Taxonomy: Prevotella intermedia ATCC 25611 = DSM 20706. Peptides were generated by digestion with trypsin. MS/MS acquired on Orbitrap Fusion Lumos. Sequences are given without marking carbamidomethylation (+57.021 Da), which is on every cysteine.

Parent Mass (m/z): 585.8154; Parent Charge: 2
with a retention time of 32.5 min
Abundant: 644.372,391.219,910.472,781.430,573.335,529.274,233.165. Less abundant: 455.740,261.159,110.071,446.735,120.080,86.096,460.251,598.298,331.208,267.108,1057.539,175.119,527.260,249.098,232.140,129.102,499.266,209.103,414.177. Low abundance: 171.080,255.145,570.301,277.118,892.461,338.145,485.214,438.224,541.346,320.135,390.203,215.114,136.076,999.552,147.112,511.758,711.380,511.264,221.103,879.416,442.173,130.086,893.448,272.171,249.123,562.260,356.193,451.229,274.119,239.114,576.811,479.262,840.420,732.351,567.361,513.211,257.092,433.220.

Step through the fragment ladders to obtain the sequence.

The precursor appears at m/z 585.8154 with charge 2+; its neutral mass is 1169.616 Da.

From the C-terminus, the y series, with water plus one proton (19.018) as its origin:
y1 175.119: +156.101 = R
y2 232.140: +57.021 = G
y3 331.208: +99.068 = V
y4 460.251: +129.043 = E
y5 573.335: +113.084 = L/I
y6 644.372: +71.037 = A
y7 781.430: +137.058 = H
y8 910.472: +129.042 = E
y9 1057.539: +147.067 = F
Spacing between the final y ion and MH+: 113.08 = L/I

b fragments, read from the N-terminus, starting with one proton (1.007):
b2 261.159: +260.152 = a gap, perhaps F + L/I
b3 390.203: +129.044 = E
b4 527.260: +137.057 = H
b5 598.298: +71.038 = A
b6 711.380: +113.082 = L/I
b7 840.420: +129.040 = E
Beyond the last b ion, up to the whole peptide (MH+, less water): 312.19 = a gap consistent with R + R

The peptide IFEHALEVGR is the match, with a theoretical mass of 1169.619 Da. The steps do not tell L from I, so the letters chosen there are not shown by the ladders.

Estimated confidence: confident, 99%
What each peak is: L/I immonium (86.096), H immonium (110.071), F immonium (120.080), y1 (175.119), int(HA) (209.103), y2-NH3 (215.114), y2 (232.140), a2 (233.165), int(EH-CO) (239.114), int(EH-H2O) (249.098), int(FE-CO) (249.123), b2 (261.159), int(EH) (267.108), int(FE) (277.118), int(EHA-H2O) (320.135), y3 (331.208), int(EHA) (338.145), b6++ (356.193), b3 (390.203), y7++ (391.219), int(FEH) (414.177), y8-H2O++ (446.735), int(EHAL) (451.229), y8++ (455.740), y4 (460.251), int(FEHA) (485.214), a4 (499.266), b4 (527.260), y9++ (529.274), a5 (570.301), y5 (573.335), parent-H2O++ (576.811), b5 (598.298), y6 (644.372), b6 (711.380), y7 (781.430), b7 (840.420), y8-H2O (892.461), y8-NH3 (893.448), y8 (910.472), y9 (1057.539)